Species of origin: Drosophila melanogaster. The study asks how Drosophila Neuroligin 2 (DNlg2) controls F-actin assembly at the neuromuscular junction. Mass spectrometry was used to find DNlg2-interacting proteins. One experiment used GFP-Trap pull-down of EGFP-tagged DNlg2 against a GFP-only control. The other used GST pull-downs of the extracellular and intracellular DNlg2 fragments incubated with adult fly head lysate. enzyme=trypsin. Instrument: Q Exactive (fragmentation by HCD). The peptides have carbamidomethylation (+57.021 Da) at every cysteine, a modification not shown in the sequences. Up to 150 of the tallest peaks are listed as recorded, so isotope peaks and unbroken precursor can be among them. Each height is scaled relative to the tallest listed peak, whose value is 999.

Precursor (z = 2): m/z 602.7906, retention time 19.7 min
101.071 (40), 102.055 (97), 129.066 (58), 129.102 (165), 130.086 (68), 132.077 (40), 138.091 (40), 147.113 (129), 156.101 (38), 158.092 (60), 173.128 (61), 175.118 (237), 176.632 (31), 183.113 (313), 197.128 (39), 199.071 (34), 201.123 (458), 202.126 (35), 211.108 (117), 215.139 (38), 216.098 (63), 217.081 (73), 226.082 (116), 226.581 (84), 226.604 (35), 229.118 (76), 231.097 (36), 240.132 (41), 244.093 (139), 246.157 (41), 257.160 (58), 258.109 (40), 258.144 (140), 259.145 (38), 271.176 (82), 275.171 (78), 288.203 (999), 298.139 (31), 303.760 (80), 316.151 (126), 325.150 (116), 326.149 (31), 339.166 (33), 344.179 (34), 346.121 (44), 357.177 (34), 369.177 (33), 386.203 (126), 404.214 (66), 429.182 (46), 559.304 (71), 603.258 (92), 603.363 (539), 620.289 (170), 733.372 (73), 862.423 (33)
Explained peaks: {"147.113": "y1", "275.171": "y2", "404.214": "y3", "620.289": "y5", "733.372": "y6", "229.118": "b2", "129.102": "y1-H2O", "130.086": "y1-NH3", "257.160": "y2-H2O", "258.144": "y2-NH3", "386.203": "y3-H2O", "211.108": "b2-H2O", "325.150": "b3-H2O", "102.055": "a1", "201.123": "a2", "339.166": "internal-NEL-H2O", "357.177": "internal-NEL", "101.071": "Imm-Q", "202.126": "a2 iso1", "259.145": "y2-NH3 iso1"}
Top hit: EVNELSEEQK
Probability: 99%
Chemical formula: C49H81N13O22
Monoisotopic mass: 1203.5619 Da
Measured neutral mass: 1203.567 Da
Residues the ladder does not order: E1-V2, N3-E4, S6-E7